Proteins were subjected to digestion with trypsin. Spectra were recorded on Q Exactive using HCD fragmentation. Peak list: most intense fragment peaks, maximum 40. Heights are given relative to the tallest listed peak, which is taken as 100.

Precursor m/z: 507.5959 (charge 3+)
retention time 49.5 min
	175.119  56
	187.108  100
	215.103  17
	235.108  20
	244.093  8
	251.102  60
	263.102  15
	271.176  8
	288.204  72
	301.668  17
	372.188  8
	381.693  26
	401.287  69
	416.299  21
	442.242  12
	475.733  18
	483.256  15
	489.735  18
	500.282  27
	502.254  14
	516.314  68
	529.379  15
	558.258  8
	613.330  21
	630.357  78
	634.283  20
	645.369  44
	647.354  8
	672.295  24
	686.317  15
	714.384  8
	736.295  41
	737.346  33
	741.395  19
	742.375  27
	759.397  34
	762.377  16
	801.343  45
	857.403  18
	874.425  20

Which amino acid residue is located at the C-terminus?
Arginine (R)

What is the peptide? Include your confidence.
KKQDFDENDILR
Probability: 99%

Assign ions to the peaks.
175.12: y1
235.11: int DF-CO
244.09: int QD
263.10: int DF
271.18: y2-NH3
288.20: y2
372.19: int KQD
381.69: b6^2
401.29: y3
483.26: b4-NH3
500.28: b4
516.31: y4
613.33: y5-NH3
630.36: y5
647.35: b5
741.40: y6-H2O
742.38: y6-NH3
759.40: y6
762.38: b6
857.40: y7-NH3
874.43: y7

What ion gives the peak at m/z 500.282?
mz=500.282; ion=b4; description=the first 4 residues (KKQD), charge 1+